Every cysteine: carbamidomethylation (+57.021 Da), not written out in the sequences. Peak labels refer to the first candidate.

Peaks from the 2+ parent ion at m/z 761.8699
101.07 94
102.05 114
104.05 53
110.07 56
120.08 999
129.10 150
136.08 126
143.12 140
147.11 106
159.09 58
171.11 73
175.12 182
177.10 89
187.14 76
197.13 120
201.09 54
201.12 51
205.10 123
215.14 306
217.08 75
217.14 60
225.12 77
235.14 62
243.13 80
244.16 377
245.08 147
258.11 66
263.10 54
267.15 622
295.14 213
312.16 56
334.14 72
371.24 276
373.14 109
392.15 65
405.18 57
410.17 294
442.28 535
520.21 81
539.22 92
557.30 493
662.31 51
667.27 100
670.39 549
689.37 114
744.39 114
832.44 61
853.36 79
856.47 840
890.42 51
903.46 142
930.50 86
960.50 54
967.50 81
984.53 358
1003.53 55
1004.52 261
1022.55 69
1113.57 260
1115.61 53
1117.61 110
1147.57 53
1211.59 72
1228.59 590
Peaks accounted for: 175.12 y1+ +R; 371.24 y3+ +PV; 442.28 y4+ +A; 557.30 y5+ +D; 670.39 y6+ +I; 856.47 y7+ +W; 984.53 y8+ +Q; 1113.57 y9+ +E; 1228.59 y10+ +D; 295.14 b2+ +FF; 410.17 b3+ +D; 539.22 b4+ +E; 667.27 b5+ +Q; 967.50 y8-NH3+; 267.15 a2+; 197.13 int. PV; 217.08 int. DE-CO; 245.08 int. DE; 258.11 int. EQ; 263.10 int. FD; 373.14 int. DEQ; 101.07 imm. Q; 102.05 imm. E; 120.08 imm. F; 159.09 imm. W
Call: FFDEQWIDAPVR
ID confidence: 0.99
Could also be: n/a
Formula: C72H99N17O20 | Mass error: +0.0 ppm | Bond coverage: 9 of 11 | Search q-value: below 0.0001 | Order not fixed by the main ion series: P10-V11

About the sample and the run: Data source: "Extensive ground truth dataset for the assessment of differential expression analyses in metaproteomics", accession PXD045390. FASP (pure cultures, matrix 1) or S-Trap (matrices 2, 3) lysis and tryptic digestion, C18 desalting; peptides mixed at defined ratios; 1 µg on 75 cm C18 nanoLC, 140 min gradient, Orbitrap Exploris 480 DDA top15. The proteins had been digested by trypsin. Note that the data were acquired on Orbitrap Exploris 480 with HCD fragmentation.